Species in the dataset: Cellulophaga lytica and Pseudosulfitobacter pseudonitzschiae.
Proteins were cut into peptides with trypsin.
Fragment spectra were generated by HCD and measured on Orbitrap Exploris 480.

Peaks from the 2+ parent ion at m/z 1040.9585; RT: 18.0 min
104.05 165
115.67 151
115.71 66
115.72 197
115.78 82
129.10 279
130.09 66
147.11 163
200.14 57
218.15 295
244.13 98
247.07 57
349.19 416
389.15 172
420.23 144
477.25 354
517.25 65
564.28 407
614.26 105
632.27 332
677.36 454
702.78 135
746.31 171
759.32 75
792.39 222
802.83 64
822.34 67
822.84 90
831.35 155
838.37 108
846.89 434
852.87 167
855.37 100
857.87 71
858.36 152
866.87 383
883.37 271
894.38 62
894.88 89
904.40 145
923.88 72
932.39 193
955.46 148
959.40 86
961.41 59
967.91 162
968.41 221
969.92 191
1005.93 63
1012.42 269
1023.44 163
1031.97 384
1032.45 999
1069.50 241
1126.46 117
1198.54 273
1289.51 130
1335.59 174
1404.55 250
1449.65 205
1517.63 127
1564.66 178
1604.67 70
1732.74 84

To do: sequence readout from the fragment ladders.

The precursor is at m/z 1040.9585, its charge is 2+, and its neutral mass is 2079.902 Da.

y-ion series, C-terminus onward, starting at 19.018 (water plus a proton):
y1 147.11: +128.09 = K
y2 218.15: +71.04 = A
y3 349.19: +131.04 = M
y4 420.23: +71.04 = A
y5 477.25: +57.02 = G
y6 564.28: +87.03 = S
y7 677.36: +113.08 = L/I
y8 792.39: +115.03 = D
y9 955.46: +163.07 = Y
y10 1069.50: +114.04 = N
y11 1198.54: +129.04 = E
y12 1335.59: +137.05 = H
y13 1449.65: +114.06 = N
y14 1564.66: +115.01 = D
Last y ion to whole peptide (MH+): 516.25 = a gap, left open

With a proton (1.007) as the starting point, the b ladder from the N-terminus reads:
b 389.15: +388.14 = a gap, left open
b 517.25: +128.10 = K
b 632.27: +115.02 = D
b 746.31: +114.04 = N
b 883.37: +137.06 = H
b 1012.42: +129.05 = E
b 1126.46: +114.04 = N
b 1289.51: +163.05 = Y
b 1404.55: +115.04 = D
b 1517.63: +113.08 = L/I
b 1604.67: +87.04 = S
b 1732.74: +128.07 = a gap (could be Q, or A + G, in either order)
Spacing between the final b ion and MH+ minus water: 330.16 = a gap, left open

Sequence with mass gaps: (388.14 Da)KDNHENYDLSGAMAK. Mass does not tell L from I, so L stands for either.

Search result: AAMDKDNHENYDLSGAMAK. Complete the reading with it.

- AAMD: calculated 388.142, observed 388.14
The whole peptide comes to 2079.899 Da, against 2079.902 measured.

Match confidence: very high, 99%
Peaks accounted for:
ion	m/z
y1	147.11
y2	218.15
y3	349.19
y4	420.23
y5	477.25
y6	564.28
y7	677.36
y8	792.39
y9	955.46
y10	1069.50
y11	1198.54
y12	1335.59
y13	1449.65
y14	1564.66
y15²⁺	846.89
y16²⁺	904.40
y17²⁺	969.92
b4	389.15
b5	517.25
b6	632.27
b7	746.31
b8	883.37
b9	1012.42
b10	1126.46
b11	1289.51
b12	1404.55
b12²⁺	702.78
b13	1517.63
b13²⁺	759.32
b14	1604.67
b14²⁺	802.83
b15²⁺	831.35
b16	1732.74
b16²⁺	866.87
b17²⁺	932.39
b18²⁺	967.91
y1-H2O	129.10
y1-NH3	130.09
y2-H2O	200.14
y15-NH3²⁺	838.37
y17-NH3²⁺	961.41
b6-H2O	614.26
b15-H2O²⁺	822.34
b15-NH3²⁺	822.84
b16-H2O²⁺	857.87
b16-NH3²⁺	858.36
b17-NH3²⁺	923.88
b18-NH3²⁺	959.40
a8	855.37
precursor-NH3²⁺	1032.45
int(DK)	244.13
int(MD)	247.07
Imm-M	104.05
b18²⁺+i	968.41